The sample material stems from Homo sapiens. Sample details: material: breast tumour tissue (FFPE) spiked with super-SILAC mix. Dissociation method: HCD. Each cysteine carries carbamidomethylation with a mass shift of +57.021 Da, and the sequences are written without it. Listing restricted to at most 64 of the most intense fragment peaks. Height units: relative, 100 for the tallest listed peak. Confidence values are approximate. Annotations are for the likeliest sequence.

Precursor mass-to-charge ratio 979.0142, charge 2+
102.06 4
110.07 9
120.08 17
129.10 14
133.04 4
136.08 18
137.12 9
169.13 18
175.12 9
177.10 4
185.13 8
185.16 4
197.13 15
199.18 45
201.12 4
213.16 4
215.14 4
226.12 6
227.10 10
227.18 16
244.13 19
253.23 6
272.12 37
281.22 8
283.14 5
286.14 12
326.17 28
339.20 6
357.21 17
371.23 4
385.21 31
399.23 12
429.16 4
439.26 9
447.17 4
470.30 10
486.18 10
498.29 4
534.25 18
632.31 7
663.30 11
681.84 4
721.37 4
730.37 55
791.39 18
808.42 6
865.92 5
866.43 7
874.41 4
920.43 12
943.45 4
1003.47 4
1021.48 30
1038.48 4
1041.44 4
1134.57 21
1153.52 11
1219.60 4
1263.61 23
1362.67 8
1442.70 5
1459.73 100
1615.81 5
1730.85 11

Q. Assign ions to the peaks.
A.
ion	m/z
y4	534.25
y5 +E	663.30
y6 +K	791.39
y7 +E	920.43
y8 +T	1021.48
y9 +I	1134.57
y10 +E	1263.61
y10++	632.31
y11 +V	1362.67
y11++	681.84
y12 +P	1459.73
y12++	730.37
y14 +GV	1615.81
y14++	808.42
y15 +D	1730.85
y15++	865.92
b2 +II	227.18
b4 +DG	399.23
b5 +V	498.29
y8-H2O	1003.47
y12-NH3	1442.70
y12-H2O++	721.37
a2	199.18
a5	470.30
internal VP-CO	169.13
internal VP	197.13
internal IT	215.14
internal DGV	272.12
internal IDG	286.14
internal PVE	326.17
internal IDGV	385.21
internal PVEI	439.26
imm. E	102.06
y15++ iso1	866.43

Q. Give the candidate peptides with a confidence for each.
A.
* IIDGVPVEITEKETREE: confident

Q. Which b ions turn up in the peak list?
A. b2, b4 and b5.

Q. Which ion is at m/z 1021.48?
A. That peak, m/z 1021.48, is y8: the last 8 residues (TEKETREE), charge 1+.

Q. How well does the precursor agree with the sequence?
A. Computed m/z 979.0099, giving +4.4 ppm error.